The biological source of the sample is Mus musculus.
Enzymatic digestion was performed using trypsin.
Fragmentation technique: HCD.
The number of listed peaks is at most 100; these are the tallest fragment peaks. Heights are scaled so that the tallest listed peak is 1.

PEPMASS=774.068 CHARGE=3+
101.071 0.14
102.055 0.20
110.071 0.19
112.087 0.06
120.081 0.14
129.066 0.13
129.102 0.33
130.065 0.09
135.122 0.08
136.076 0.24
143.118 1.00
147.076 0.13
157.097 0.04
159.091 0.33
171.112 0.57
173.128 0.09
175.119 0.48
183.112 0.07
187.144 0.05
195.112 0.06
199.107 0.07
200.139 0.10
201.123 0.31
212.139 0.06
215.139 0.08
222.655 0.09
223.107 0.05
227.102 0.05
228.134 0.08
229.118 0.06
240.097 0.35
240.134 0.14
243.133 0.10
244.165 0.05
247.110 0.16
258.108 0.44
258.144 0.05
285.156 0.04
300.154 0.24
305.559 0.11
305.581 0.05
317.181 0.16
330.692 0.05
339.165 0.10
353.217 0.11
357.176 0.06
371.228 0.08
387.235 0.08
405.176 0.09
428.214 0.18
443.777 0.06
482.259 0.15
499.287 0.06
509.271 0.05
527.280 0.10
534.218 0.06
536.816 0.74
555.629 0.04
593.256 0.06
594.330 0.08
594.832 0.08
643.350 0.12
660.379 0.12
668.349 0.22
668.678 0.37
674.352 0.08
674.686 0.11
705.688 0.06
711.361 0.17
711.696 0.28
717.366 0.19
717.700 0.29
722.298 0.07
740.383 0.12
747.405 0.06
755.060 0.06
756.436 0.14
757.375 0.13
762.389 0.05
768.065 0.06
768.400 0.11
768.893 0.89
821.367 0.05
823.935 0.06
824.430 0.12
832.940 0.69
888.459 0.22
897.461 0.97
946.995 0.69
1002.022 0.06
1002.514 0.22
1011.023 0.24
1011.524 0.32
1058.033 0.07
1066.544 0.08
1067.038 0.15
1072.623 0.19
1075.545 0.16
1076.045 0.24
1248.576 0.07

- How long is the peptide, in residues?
  The peptide has 19 residues.

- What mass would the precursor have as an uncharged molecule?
  Neutral mass: 2319.182 Da; formula: (m/z − 1.00728) × 3.

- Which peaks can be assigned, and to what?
  - immonium Q, 101.071
- immonium E, 102.055
- immonium R-17, 112.087
- immonium Y, 136.076
- a2, 143.118
- immonium W, 159.091
- b2, 171.112
- int. LS-28, 173.128
- y1, 175.119
- int. LS-18, 183.112
- int. QV-28, 200.139
- int. LS, 201.123
- int. LE-28, 215.139
- y3^2+, 222.655
- int. QV, 228.134
- int. VE, 229.118
- int. EQ-18, 240.097
- int. EK-18, 240.134
- int. LE, 243.133
- int. EQ, 258.108
- int. EK, 258.144
- b3, 300.154
- y5^2+, 330.692
- int. EQV-18, 339.165
- int. EQV, 357.176
- y6^2+, 387.235
- b4, 428.214
- y7^2+, 443.777
- a5, 499.287
- b5-18, 509.271
- b5, 527.280
- y8^2+, 536.816
- y9^2+, 594.330
- y9^2+ isotope, 594.832
- y5-17, 643.350
- y5, 660.379
- y16^3+, 674.352
- y16^3+ isotope, 674.686
- y17^3+, 717.366
- y17^3+ isotope, 717.700
- y11^2+, 740.383
- y18^3+, 755.060
- y6-17, 756.436
- p-18^3+, 768.065
- p-18^3+ isotope, 768.400
- y12^2+, 768.893
- y13-18^2+, 823.935
- y13^2+, 832.940
- y14-18^2+, 888.459
- y14^2+, 897.461
- y15^2+, 946.995
- y16-18^2+, 1002.022
- y16-17^2+, 1002.514
- y16^2+, 1011.023
- y16^2+ isotope, 1011.524
- y17-18^2+, 1066.544
- y17-17^2+, 1067.038
- y8, 1072.623
- y17^2+, 1075.545
- y17^2+ isotope, 1076.045
- b11, 1248.576

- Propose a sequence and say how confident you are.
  {"GLEQVEKGYEDWLLSEIRR": "confident, 99%"}